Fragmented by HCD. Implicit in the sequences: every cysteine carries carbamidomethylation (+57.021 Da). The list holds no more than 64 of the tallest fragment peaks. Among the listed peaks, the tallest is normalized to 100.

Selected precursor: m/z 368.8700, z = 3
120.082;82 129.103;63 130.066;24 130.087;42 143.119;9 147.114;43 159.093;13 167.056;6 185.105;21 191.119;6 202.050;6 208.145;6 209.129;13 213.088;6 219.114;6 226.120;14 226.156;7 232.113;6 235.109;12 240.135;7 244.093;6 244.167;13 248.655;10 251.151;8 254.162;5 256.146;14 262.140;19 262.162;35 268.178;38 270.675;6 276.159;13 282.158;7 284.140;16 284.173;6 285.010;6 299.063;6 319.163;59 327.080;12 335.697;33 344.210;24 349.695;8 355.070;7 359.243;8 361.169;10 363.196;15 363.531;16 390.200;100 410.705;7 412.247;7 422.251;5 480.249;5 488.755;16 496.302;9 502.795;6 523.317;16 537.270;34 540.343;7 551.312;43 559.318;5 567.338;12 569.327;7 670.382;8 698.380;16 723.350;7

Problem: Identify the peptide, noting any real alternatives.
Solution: KRPWFAGN[Deamidated]K (90%)

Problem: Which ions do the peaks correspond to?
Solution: immonium F at 120.082 | y1-H2O at 129.103 | y1-NH3 at 130.087 | y1 at 147.114 | immonium W at 159.093 | int(FA-CO) at 191.119 | int(FA) at 219.114 | int(AGN[Deamidated]) at 244.093 | int(RP) at 254.162 | int(PW-CO) at 256.146 | y2 at 262.140 | b2-NH3 at 268.178 | b4-NH3++ at 276.159 | int(PW) at 284.140 | y3 at 319.163 | b5-NH3++ at 349.695 | p-NH3+++ at 363.196 | p-NH3+++ isotope at 363.531 | y4 at 390.200 | y7++ at 410.705 | y8++ at 488.755 | y5 at 537.270 | b4-NH3 at 551.312 | b5-NH3 at 698.380 | y6 at 723.350